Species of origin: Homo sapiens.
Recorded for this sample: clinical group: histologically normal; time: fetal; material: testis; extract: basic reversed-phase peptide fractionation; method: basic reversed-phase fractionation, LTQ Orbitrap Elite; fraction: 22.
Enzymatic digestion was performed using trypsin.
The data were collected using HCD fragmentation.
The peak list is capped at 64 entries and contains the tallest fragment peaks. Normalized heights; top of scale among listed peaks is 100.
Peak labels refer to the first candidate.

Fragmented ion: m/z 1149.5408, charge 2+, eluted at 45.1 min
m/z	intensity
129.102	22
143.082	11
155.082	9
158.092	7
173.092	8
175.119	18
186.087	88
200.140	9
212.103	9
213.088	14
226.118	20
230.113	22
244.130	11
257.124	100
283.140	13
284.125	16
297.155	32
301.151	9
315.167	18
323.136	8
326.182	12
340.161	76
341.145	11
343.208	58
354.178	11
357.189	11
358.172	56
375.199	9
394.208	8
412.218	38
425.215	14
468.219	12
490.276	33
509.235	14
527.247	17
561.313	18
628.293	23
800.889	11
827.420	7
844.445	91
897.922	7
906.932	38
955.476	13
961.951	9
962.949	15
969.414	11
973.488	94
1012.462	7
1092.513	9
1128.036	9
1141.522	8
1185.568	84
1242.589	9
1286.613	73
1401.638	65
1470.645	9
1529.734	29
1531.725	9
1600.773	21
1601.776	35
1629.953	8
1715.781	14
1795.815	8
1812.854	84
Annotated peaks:
143.082,int AA
155.082,int AT-18
158.092,a(2)
173.092,int AT
175.119,y(1)
186.087,b(2)
200.140,int AK
212.103,int TQ-18
213.088,int PD
226.118,int QP
230.113,int TQ
244.130,int KD
257.124,b(3)
283.140,int ATQ-18
284.125,int PDA
301.151,int ATQ
315.167,int DAK
326.182,y(3)-17
340.161,b(4)-18
341.145,int QPD
343.208,y(3)
358.172,b(4)
412.218,int PDAK
468.219,b(5)-18
490.276,y(4)
527.247,int PDAKD
561.313,y(5)
628.293,int PDAKDT
800.889,y(14)^2
827.420,y(7)-17
844.445,y(7)
897.922,y(16)-18^2
906.932,y(16)^2
955.476,y(8)-18
961.951,y(17)-18^2
973.488,y(8)
1012.462,b(10)
1092.513,y(20)^2
1185.568,y(10)
1286.613,y(11)
1401.638,y(12)
1529.734,y(13)
1600.773,y(14)
1601.776,y(14)+i
1795.815,y(16)-17
1812.854,y(16)
Best match: [Carbamyl]-AAATQPDAKDTPDEPWAFPAR
Chance of being right: 0.99
Also possible: none
Mods: carbamylation on the N-terminus
Formula: C101H148N28O34
Theoretical neutral mass: 2297.0713 Da
Backbone bonds with an ion: 16 of 20
Organism: Homo sapiens
Precursor neutral mass: 2297.067 Da
Residues the ladder does not order: P6-D7, P12-D13, P15-W16, P19-A20